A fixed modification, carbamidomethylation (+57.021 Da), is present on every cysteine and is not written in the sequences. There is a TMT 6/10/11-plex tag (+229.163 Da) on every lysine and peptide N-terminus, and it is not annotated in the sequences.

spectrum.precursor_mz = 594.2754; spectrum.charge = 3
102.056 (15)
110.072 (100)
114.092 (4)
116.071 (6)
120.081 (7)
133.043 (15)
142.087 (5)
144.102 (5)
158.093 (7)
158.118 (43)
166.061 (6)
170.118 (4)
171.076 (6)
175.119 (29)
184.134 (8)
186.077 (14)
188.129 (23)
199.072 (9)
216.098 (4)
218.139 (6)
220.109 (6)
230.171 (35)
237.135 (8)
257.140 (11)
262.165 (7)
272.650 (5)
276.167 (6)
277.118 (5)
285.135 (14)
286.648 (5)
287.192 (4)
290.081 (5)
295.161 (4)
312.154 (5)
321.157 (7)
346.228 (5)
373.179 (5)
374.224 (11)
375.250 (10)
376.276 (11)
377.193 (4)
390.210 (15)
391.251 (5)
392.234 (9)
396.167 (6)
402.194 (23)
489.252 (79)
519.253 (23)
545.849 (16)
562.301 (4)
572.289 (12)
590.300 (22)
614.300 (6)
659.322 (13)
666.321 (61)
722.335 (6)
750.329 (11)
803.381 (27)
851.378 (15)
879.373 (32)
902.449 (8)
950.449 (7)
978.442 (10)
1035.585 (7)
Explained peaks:
175.12  y1
276.17  y2
390.21  y3
519.25  y4
666.32  y5
803.38  y6
402.19  y6^2
902.45  y7
287.19  b1
374.22  b2
489.25  b3
590.30  b4
750.33  b5
879.37  b6
978.44  b7
158.09  y1-NH3
373.18  y3-NH3
572.29  b4-H2O
346.23  a2
562.30  a4
722.34  a5
851.38  a6
950.45  a7
216.10  internal NT
237.14  internal VH
257.14  internal HF-CO
277.12  internal FE
285.14  internal HF
290.08  internal CE
102.06  E immonium
110.07  H immonium
120.08  F immonium
133.04  C(cam) immonium
230.17  intact tag
Top hit: GSN(deam)TCEVHFENTR (99%)
Mods: deamidation on N3 | Elemental formula: C70[13C]4H114N21[15N]O27S | Monoisotopic mass: 1779.8049 Da | Explained intensity: 71% | Bond coverage: 12 of 12 | Neutral mass: 1779.804 Da | Residues whose order the peaks leave open: none

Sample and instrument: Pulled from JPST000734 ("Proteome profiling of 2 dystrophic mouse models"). The biological material was derived from Mus musculus. The digestion used trypsin. Fragmentation: HCD; instrument: Q Exactive.